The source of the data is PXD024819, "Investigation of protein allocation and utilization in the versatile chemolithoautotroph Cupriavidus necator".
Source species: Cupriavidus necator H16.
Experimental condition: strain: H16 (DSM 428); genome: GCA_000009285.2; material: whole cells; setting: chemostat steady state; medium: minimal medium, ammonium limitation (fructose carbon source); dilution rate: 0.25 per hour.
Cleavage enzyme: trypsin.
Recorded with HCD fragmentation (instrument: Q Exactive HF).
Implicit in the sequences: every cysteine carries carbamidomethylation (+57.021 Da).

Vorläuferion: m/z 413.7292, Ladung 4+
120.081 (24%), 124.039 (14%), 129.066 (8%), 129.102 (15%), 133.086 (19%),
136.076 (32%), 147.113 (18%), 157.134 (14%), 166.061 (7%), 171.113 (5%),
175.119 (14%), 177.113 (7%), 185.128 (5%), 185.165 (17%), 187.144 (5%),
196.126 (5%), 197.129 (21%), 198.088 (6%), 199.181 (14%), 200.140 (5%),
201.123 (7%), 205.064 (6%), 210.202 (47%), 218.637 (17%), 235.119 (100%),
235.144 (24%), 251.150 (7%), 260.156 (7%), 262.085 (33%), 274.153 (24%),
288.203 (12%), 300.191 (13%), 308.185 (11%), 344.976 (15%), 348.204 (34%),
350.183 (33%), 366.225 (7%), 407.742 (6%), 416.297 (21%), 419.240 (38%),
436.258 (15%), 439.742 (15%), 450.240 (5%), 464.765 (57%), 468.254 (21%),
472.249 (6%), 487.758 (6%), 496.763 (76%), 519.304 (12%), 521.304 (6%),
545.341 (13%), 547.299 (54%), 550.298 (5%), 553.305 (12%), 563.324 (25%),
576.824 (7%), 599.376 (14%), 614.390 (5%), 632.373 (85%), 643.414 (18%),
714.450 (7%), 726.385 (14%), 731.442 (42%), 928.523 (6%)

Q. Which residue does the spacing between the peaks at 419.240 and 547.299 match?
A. The two peaks differ by 128.059; this matches glutamine (Q), residue mass 128.059.

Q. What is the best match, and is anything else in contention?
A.
1. PHIAQIGGM(ox)VSEIRK | 99%

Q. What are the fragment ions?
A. y1-18 129.102, y1 147.113, int IA-28 157.134, int IG 171.113, int IA 185.128, y3-17^2+ 200.140, int GM(ox) 205.064, b2 235.119, int HI 251.150, int GGM(ox) 262.085, b5^2+ 274.153, b3 348.204, y6^2+ 366.225, y7-64^2+ 407.742, y3 416.297, b4 419.240, y7^2+ 439.742, y9-64^2+ 464.765, y8^2+ 468.254, y9-18^2+ 487.758, y9^2+ 496.763, a5 519.304, y10-64^2+ 521.304, y4 545.341, b5 547.299, y10^2+ 553.305, y5 632.373, y6 731.442, y9-64 928.523

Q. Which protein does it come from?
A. Isocitrate lyase (iclA, Q0K9L3), residues 352 to 366.

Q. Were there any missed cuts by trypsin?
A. Number missed: 1, directly after R14.

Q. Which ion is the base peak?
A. You are looking at b2 at m/z 235.119, which corresponds to the first 2 residues (PH), charge 1+.

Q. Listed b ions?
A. b2, b3, b4 and b5.